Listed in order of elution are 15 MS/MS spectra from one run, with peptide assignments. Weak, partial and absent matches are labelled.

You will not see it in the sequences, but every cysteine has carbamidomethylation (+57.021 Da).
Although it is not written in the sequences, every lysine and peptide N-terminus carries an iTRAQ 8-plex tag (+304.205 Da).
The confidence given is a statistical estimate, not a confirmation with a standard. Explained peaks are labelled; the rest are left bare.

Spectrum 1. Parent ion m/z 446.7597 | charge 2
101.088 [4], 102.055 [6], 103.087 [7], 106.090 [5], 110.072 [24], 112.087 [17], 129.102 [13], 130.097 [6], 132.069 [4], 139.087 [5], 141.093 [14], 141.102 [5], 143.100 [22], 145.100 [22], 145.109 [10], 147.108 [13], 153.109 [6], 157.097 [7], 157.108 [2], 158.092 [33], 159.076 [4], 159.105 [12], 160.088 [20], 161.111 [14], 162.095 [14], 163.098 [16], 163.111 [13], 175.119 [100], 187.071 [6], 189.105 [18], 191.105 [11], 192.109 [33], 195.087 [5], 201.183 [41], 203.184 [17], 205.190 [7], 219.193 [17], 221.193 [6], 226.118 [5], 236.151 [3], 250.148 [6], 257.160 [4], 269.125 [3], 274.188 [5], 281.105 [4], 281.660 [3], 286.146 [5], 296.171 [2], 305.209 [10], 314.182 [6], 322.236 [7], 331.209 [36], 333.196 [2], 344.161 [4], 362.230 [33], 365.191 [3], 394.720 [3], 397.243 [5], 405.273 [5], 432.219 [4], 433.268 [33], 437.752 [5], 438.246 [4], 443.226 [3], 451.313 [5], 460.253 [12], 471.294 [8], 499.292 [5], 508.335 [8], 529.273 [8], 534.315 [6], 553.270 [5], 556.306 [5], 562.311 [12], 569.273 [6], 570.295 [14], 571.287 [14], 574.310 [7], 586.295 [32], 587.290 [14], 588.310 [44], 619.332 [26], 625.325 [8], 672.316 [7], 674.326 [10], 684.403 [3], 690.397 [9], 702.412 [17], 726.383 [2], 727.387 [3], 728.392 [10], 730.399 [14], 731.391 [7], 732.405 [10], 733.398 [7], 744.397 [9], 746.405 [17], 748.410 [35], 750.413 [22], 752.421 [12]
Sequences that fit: unassigned

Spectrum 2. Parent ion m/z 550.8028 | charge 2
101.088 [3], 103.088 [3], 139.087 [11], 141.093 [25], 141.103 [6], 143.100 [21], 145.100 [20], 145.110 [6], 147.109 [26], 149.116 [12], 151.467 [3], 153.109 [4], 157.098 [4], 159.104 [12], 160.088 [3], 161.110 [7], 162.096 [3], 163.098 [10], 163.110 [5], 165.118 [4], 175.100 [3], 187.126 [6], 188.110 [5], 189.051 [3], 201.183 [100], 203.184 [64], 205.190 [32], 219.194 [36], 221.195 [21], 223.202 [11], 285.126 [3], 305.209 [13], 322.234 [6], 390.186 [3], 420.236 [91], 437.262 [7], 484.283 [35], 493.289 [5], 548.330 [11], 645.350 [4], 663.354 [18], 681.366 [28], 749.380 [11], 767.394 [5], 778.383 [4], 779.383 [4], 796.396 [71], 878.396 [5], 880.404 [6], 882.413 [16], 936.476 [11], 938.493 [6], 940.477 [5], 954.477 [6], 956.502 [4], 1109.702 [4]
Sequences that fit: not identified

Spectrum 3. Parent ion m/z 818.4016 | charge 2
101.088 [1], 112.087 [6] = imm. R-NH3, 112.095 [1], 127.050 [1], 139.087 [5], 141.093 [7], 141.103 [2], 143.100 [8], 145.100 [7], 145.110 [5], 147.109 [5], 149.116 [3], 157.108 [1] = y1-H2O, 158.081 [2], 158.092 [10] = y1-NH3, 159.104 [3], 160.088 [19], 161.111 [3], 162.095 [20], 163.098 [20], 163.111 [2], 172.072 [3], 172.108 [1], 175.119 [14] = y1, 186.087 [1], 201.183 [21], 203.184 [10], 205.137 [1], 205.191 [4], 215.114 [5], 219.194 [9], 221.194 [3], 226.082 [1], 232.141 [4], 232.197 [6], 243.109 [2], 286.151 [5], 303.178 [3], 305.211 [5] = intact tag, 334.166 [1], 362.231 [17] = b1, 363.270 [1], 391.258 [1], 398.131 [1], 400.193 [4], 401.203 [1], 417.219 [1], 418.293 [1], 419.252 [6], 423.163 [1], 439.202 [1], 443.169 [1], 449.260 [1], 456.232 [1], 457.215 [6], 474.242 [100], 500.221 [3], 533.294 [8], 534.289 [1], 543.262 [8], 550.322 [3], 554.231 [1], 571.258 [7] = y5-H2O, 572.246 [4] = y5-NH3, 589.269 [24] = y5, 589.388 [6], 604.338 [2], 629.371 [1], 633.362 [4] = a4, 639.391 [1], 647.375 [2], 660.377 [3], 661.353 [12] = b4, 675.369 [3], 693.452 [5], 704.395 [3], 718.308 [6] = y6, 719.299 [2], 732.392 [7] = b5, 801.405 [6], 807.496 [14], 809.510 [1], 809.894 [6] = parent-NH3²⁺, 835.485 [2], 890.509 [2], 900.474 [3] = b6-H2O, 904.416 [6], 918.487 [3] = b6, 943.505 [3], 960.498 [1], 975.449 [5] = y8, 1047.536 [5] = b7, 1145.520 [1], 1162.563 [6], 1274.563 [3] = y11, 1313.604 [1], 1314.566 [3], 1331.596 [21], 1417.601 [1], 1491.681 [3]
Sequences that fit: {"GPAMAWEGEPMR": 0.40, "another sequence or form": 0.60}

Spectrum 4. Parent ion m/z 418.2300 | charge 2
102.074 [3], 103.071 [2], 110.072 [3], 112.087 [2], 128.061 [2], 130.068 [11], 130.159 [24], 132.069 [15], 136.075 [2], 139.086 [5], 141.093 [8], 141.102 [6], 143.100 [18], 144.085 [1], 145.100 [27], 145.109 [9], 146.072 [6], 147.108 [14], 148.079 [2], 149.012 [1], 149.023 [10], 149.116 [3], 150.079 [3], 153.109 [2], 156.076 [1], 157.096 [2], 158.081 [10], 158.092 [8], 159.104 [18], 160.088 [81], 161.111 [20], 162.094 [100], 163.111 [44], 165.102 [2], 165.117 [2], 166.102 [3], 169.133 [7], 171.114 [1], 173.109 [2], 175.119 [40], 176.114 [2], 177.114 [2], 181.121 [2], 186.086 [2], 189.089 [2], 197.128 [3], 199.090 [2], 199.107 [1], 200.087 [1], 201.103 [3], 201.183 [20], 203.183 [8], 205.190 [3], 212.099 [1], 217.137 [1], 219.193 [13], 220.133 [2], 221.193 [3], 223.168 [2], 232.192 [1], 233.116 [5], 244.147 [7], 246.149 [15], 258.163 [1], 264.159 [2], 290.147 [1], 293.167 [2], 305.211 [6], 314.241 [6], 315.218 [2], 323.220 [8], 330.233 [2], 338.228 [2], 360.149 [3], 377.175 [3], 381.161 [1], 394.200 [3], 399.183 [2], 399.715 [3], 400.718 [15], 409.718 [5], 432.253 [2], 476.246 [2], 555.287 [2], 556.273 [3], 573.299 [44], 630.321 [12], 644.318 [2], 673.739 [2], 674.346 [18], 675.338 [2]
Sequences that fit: unassigned

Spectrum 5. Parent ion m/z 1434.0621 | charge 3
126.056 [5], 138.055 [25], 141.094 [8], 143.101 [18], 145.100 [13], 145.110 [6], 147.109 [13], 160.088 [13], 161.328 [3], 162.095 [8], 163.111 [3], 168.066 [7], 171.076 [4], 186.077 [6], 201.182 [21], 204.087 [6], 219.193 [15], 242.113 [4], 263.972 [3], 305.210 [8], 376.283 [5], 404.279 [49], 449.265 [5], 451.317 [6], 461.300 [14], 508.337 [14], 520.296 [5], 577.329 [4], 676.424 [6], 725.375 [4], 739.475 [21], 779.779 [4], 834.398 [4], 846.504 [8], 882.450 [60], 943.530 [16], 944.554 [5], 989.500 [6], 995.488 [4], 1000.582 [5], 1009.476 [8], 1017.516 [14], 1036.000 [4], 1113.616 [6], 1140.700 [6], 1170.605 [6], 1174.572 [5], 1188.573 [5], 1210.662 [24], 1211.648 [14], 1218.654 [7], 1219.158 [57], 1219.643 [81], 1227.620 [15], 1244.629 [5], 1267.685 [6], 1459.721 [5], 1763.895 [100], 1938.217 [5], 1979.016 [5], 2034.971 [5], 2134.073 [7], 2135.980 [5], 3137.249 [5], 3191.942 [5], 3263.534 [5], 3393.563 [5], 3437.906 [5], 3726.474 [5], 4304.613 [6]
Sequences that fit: no confident match

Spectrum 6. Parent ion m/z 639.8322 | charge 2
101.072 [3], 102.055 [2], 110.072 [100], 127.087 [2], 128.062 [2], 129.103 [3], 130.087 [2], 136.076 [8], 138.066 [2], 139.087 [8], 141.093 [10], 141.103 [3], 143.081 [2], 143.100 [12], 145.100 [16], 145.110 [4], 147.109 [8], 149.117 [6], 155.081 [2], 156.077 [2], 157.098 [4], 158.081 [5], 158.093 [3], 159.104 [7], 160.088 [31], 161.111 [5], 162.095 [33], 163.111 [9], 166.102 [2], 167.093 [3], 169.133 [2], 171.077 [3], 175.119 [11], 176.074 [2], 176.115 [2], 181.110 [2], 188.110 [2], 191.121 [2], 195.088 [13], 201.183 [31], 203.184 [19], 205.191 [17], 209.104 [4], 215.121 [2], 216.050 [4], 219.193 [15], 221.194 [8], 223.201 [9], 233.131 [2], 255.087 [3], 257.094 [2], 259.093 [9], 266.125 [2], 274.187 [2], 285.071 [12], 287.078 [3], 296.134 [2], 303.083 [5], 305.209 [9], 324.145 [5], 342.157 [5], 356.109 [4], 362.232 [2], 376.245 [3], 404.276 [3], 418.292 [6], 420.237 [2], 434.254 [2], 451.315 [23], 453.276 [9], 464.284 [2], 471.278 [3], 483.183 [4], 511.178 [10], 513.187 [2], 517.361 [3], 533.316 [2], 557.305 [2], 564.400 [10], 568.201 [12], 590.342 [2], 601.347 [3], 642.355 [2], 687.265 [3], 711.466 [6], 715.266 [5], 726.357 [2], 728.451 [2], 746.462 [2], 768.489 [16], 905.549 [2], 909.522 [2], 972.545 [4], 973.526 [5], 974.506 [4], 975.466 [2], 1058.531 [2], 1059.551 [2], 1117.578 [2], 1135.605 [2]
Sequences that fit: unknown

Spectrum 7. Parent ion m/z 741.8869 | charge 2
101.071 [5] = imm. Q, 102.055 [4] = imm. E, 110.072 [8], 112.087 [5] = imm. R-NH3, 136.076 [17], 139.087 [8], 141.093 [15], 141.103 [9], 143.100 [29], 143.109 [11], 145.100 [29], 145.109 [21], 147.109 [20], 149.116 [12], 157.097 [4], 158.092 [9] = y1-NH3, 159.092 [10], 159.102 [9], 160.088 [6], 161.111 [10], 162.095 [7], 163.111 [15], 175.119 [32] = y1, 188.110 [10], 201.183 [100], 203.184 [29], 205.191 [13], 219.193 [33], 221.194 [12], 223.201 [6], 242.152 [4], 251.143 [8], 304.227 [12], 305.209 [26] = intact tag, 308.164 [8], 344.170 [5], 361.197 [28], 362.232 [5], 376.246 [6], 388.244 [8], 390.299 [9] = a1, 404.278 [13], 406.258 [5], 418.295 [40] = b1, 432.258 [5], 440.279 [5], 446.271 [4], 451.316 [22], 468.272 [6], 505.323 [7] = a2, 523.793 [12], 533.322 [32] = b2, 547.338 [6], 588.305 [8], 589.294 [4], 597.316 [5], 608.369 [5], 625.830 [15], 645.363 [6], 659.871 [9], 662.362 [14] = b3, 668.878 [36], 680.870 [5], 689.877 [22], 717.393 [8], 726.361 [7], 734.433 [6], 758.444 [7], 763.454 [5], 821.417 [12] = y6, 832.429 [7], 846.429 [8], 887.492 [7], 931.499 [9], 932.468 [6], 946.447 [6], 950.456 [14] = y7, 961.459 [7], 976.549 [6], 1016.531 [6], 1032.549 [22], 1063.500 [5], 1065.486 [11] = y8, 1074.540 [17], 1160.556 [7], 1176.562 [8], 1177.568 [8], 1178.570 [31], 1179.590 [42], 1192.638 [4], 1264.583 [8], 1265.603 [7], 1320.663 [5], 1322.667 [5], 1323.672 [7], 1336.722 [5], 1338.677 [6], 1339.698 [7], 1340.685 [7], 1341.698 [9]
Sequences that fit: {"LDELFEQER": 0.45, "another sequence or form": 0.55}
Looks chimeric with: YEELQITAGR, charge 2, m/z 742.41; its peaks: b2 597.316, y6 645.363, b3 726.361, y8 887.492, y9 1016.531

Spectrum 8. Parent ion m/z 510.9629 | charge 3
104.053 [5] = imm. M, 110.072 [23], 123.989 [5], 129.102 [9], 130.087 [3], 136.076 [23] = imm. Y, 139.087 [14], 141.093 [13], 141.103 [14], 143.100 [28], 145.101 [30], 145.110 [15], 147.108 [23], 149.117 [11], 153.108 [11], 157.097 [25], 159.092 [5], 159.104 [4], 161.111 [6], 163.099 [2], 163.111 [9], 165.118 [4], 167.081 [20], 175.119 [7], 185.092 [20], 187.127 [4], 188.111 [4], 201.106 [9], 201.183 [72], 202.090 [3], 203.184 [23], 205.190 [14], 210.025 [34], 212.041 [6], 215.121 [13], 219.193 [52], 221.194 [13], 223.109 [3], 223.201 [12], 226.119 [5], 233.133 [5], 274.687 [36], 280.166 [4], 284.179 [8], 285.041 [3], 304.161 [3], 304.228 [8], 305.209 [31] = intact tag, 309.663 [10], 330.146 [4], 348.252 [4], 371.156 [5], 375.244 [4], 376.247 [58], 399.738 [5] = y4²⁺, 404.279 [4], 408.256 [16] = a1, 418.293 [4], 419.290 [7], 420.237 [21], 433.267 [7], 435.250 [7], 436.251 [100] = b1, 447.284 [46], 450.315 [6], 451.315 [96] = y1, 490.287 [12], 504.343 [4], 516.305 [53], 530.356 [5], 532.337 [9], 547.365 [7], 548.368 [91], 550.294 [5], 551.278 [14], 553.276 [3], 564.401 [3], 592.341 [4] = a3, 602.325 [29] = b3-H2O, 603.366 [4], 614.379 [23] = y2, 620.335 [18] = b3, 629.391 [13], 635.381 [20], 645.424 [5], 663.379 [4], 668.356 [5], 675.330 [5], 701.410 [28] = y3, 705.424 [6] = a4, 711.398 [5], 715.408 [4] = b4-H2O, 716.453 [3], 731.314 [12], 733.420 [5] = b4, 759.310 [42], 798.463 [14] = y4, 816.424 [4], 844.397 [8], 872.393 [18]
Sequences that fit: {"MPSLPSYK": 0.90}
Calculated monoisotopic mass: 1529.8737 Da
Precursor mass error: -4.5 ppm
Explained intensity: 26%
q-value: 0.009
Taxon: Homo sapiens

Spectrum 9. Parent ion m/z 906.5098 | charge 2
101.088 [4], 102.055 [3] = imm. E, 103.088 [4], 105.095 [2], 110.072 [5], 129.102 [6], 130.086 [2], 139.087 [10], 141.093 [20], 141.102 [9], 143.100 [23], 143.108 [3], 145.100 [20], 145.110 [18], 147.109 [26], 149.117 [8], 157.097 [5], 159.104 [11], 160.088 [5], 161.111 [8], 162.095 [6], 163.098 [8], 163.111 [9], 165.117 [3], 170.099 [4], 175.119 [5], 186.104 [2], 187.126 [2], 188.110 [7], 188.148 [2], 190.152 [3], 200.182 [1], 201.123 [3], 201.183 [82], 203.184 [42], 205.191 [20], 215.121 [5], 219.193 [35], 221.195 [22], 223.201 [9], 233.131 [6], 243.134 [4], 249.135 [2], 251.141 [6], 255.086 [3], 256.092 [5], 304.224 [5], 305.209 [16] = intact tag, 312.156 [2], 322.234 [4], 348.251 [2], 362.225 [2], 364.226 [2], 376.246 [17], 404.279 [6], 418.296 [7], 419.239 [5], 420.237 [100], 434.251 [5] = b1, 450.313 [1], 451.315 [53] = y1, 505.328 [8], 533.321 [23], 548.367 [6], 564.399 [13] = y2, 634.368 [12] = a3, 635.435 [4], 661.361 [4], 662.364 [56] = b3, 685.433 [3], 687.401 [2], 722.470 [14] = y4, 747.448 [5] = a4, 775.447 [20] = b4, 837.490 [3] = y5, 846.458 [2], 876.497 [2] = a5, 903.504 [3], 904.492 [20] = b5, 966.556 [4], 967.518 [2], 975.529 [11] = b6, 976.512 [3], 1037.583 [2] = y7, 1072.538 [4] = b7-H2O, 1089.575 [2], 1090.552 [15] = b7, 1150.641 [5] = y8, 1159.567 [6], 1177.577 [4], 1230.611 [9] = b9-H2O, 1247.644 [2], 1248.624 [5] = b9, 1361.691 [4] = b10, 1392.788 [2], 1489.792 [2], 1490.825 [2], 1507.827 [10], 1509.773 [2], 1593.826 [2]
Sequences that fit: {"ELDLEADASLK": 0.65, "another sequence or form": 0.35}

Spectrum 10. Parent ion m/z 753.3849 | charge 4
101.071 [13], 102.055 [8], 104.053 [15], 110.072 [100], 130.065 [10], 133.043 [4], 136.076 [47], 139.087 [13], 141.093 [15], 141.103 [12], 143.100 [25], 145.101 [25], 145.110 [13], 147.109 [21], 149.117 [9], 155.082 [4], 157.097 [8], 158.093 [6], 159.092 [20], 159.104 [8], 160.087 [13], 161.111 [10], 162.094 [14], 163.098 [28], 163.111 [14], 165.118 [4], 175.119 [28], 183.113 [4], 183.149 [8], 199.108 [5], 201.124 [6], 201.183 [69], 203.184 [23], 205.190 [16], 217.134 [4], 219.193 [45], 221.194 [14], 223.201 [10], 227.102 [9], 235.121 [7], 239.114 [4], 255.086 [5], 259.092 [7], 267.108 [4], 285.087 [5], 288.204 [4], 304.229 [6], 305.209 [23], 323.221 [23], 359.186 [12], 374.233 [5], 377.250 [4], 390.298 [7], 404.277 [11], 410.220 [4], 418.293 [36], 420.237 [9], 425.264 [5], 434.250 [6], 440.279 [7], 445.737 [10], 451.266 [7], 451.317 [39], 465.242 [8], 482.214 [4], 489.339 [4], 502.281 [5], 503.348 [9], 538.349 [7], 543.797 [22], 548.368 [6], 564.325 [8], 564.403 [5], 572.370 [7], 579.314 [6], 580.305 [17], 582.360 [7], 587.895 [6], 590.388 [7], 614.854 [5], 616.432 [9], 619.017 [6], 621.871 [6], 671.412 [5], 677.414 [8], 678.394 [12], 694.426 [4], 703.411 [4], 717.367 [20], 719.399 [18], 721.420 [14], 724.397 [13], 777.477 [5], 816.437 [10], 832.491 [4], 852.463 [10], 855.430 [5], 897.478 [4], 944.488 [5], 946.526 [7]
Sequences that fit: unidentified

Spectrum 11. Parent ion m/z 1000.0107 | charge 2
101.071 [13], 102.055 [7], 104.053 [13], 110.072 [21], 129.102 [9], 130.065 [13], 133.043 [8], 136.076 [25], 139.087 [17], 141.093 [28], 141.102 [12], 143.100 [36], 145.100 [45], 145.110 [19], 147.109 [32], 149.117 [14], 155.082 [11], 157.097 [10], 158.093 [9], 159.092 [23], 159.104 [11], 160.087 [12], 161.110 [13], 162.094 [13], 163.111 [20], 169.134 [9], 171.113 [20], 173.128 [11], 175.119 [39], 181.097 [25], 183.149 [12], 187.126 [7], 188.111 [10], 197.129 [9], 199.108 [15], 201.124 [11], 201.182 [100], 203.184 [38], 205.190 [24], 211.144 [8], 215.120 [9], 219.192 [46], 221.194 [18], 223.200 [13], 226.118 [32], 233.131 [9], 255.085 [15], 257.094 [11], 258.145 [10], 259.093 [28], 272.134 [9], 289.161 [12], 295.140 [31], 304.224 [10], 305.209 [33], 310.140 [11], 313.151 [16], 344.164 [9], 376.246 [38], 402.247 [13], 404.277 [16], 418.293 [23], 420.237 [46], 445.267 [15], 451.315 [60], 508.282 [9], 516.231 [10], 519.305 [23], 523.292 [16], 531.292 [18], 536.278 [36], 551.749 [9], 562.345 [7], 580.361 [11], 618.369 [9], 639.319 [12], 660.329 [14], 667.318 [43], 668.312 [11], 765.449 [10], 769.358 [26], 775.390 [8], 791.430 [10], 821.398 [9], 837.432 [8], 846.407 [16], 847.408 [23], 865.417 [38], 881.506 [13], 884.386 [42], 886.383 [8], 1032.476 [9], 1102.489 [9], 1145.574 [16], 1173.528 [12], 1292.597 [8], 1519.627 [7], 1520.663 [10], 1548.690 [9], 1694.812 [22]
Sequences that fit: not identified

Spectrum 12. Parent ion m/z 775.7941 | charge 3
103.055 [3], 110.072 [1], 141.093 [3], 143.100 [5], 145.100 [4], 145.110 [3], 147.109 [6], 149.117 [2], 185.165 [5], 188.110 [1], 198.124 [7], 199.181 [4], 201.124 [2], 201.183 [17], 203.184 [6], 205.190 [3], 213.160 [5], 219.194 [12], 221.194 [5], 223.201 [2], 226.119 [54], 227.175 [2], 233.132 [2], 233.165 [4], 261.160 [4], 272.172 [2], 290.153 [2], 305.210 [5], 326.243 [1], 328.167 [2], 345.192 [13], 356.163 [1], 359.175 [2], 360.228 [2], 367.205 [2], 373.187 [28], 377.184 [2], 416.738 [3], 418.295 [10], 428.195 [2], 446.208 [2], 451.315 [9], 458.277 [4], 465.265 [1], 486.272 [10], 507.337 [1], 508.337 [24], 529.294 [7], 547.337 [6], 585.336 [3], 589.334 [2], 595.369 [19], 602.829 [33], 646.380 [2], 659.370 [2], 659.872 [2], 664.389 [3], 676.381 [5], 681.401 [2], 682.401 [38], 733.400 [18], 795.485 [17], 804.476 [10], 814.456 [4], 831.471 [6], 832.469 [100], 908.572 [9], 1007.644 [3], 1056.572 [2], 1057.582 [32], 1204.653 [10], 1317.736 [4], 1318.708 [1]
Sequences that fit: no peptide assigned

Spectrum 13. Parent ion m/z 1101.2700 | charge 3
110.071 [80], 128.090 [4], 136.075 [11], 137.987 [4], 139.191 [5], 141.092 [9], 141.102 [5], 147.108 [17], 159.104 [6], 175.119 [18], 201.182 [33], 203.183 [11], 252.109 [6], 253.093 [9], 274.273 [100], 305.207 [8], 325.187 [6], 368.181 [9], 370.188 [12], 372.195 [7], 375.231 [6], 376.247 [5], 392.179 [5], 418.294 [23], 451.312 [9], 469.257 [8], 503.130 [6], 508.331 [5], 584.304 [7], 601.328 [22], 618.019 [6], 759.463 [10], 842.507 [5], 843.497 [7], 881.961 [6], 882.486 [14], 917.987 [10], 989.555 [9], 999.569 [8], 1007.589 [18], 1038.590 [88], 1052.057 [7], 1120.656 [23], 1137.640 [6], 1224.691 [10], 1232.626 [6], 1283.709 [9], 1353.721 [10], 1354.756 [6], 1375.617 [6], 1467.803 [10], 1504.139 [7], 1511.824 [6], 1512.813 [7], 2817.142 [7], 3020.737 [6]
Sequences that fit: none found

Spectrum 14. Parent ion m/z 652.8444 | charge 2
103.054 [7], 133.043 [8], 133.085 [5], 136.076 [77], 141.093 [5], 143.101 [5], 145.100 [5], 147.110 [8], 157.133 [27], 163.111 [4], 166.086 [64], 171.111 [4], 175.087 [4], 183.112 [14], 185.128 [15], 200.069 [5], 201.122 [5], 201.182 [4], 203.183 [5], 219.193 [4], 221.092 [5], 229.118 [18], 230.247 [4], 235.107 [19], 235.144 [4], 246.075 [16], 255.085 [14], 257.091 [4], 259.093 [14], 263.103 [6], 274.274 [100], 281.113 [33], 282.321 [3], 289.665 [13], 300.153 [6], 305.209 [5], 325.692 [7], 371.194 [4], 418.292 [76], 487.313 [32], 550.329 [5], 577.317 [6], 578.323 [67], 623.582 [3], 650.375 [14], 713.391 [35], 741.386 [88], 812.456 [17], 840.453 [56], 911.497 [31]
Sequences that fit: no peptide assigned

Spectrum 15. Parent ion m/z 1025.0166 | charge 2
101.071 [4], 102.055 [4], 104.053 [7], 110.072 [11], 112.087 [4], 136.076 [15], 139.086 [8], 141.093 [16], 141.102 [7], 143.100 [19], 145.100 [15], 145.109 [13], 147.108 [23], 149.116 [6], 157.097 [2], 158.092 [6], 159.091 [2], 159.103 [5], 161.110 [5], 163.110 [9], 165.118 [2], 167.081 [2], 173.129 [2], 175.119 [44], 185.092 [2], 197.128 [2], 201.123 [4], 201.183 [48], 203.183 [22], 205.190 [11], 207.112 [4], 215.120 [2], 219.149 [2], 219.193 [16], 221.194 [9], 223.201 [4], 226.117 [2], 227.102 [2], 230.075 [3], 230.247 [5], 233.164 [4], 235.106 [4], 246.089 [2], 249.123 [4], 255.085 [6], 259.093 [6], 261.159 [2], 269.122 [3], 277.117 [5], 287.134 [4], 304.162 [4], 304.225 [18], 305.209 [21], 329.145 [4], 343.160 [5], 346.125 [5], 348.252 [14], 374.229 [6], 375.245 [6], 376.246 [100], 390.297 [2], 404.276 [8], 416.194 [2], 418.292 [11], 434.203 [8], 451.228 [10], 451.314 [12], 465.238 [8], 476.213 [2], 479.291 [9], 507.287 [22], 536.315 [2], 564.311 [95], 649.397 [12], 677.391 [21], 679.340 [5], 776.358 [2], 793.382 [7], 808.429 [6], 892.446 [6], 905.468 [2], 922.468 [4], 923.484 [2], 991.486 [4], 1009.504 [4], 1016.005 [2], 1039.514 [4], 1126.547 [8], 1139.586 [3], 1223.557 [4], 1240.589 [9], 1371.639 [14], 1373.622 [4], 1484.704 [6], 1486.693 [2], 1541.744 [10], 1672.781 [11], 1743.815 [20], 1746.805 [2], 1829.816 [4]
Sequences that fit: not identified

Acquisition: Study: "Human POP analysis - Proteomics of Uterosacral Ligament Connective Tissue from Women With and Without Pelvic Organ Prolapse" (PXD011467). Organism: Homo sapiens. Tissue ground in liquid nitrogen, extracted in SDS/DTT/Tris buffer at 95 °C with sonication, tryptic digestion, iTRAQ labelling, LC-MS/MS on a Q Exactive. Conditions of this sample: material: uterosacral ligament connective tissue. The peptides come from proteins digested with trypsin. Spectra from Q Exactive.